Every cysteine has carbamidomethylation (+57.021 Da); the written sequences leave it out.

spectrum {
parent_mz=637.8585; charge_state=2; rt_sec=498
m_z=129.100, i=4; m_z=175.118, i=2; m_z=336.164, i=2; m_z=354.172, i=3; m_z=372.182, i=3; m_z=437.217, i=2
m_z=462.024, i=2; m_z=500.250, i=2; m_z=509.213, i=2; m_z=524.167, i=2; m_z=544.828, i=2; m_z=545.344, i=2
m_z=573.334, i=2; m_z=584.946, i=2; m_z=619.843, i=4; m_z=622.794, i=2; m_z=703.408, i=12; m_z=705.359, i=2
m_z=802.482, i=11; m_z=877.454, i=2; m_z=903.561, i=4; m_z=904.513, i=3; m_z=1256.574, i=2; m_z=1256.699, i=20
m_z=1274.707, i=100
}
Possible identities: {"EGGKTVGTGLVTR": 0.99}
Modifications: none
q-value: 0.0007
Precursor neutral mass: 1273.702 Da
Annotated peaks:
175.118  y(1)
354.172  b(4)-H2O
372.182  b(4)
544.828  y(11)^2
545.344  y(5)
573.334  y(12)^2
703.408  y(7)
802.482  y(8)
1274.707  parent

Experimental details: Sample conditions: organism: Schwanniomyces etchellsii; strain: CECT 11406; material: yeast cells. Digestion: trypsin. MS/MS acquired on TripleTOF 6600+.